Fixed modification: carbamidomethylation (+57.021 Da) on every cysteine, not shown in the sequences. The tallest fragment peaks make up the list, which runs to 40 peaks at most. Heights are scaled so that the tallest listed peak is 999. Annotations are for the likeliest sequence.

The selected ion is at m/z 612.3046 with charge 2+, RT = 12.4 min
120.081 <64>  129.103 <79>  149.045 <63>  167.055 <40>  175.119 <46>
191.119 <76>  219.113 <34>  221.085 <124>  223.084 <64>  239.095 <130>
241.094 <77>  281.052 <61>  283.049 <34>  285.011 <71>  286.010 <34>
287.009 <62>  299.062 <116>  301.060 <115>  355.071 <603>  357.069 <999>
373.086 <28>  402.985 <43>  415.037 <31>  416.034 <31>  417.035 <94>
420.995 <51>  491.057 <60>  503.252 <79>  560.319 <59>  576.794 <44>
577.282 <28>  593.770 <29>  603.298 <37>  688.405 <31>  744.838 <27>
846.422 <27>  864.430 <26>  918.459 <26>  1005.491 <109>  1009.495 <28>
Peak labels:
* 175.12 = y1
* 560.32 = y5
* 688.41 = y6
* 918.46 = y8
* 1005.49 = y9
* 503.25 = y9 2+
* 576.79 = y10 2+
* 219.11 = b2
* 191.12 = a2
* 603.30 = prec-H2O 2+
* 120.08 = immonium F
Peptide: AFSDDKNTVAR
Conf.: 99%
Lower-ranked matches: -
PTMs: none | Molecular formula: C51H82N16O19 | Explained intensity: 16%

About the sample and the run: Digestion enzyme: trypsin. Acquisition details: instrument LTQ Orbitrap Elite, fragmentation HCD.